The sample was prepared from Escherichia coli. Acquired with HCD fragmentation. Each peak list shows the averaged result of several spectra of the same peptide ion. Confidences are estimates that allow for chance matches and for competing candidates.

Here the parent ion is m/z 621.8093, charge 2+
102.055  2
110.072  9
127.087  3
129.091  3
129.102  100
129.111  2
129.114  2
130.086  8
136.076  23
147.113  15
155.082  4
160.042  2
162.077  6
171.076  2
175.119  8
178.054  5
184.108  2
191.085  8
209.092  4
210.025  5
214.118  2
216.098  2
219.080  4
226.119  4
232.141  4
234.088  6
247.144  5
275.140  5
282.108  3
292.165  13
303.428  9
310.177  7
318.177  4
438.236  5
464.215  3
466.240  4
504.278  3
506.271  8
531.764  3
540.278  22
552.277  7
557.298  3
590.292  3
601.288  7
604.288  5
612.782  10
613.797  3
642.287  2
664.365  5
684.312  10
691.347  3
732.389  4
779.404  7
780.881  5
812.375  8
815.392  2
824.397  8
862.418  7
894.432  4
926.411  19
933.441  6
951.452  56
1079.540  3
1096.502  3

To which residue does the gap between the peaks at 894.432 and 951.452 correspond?
The interval measures 57.020 and matches glycine (G), residue mass 57.021.

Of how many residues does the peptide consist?
The peptide is 11 residues long.

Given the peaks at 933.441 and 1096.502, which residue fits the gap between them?
The gap amounts to 163.061; the matching residue is tyrosine (Y) at residue mass 163.063.

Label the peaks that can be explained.
147.113 y1+ +K; 310.177 y2+ +Y; 438.236 y4+ +GA; 552.277 y5+ +N; 779.404 y7+ +NI; 894.432 y8+ +D; 951.452 y9+ +G; 1079.540 y10+ +K; 540.278 y10++; 292.165 b2+ +YK; 464.215 b4+ +GD; 691.347 b6+ +NI; 933.441 b9+ +NGA; 1096.502 b10+ +Y; 129.102 y1-H2O+; 130.086 y1-NH3+; 531.764 y10-NH3++; 275.140 b2-NH3+; 136.076 Y immonium

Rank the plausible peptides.
  YKGDNINGAYK - very high, 99%

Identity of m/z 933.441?
It is b9+ at m/z 933.441: the first 9 residues (YKGDNINGA), charge 1+.

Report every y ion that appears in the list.
y1, y2, y4, y5, y7, y8, y9 and y10.

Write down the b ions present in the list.
b2, b4, b6, b9 and b10.